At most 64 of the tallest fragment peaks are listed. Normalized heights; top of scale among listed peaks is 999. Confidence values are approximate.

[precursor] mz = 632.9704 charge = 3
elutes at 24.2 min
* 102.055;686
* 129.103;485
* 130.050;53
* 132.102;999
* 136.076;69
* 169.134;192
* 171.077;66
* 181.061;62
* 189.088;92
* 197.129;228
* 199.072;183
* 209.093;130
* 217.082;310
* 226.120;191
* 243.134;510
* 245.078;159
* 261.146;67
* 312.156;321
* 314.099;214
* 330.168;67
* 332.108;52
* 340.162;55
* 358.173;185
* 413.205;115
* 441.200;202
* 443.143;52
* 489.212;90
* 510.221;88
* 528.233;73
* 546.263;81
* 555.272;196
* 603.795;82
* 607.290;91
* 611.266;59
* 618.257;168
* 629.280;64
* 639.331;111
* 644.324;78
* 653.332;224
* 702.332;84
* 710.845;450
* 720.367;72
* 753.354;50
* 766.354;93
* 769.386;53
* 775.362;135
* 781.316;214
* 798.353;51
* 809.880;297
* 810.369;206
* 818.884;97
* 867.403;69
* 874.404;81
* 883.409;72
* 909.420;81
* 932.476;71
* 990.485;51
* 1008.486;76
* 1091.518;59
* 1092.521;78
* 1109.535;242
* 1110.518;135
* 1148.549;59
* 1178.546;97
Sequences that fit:
1. NKDMEYKVTPVDESEL (firm)
Elemental formula: C81H129N19O31S
Theoretical neutral mass: 1895.8823 Da
Matched intensity: 82%
Bonds covered: 13 of 15
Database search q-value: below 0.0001
Source protein: Uncharacterized protein (MMP0884, Q6LYV3)
Residues: 150-165
Organism: Methanococcus maripaludis
Stretches of unproven order: N1-D3
Peaks accounted for:
132.102: y1
102.055: immonium E
243.134: y2-H2O
710.845: b12²⁺
312.156: int. PVD
217.082: int. ES
809.880: b14-H2O²⁺
1109.535: b9
197.129: int. PV
653.332: b11²⁺
781.316: b6
314.099: int. DES-H2O
810.369: b14-NH3²⁺
441.200: int. PVDE
555.272: b9²⁺
169.134: int. PV-CO
226.120: b2-NH3
358.173: b3
199.072: int. ES-H2O
618.257: b5
245.078: int. DE
775.362: b13²⁺
413.205: int. TPVD
818.884: b14²⁺
766.354: b13-H2O²⁺
189.088: int. ES-CO
489.212: b4
702.332: b12-NH3²⁺
603.795: b10²⁺
546.263: b9-H2O²⁺
909.420: b7
874.404: b15-H2O²⁺
1092.521: b9-NH3
644.324: b11-H2O²⁺
1008.486: b8
528.233: int. PVDES
883.409: b15²⁺
136.076: immonium Y
330.168: y3-H2O
261.146: y2
171.077: b3-NH3²⁺
1091.518: b9-H2O
340.162: b3-H2O
332.108: int. DES
990.485: b8-H2O

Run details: The study's record names Nitratidesulfovibrio vulgaris str. Hildenborough and Methanococcus maripaludis S2. The peptides result from digestion with trypsin. Acquired on Orbitrap Exploris 480 with HCD.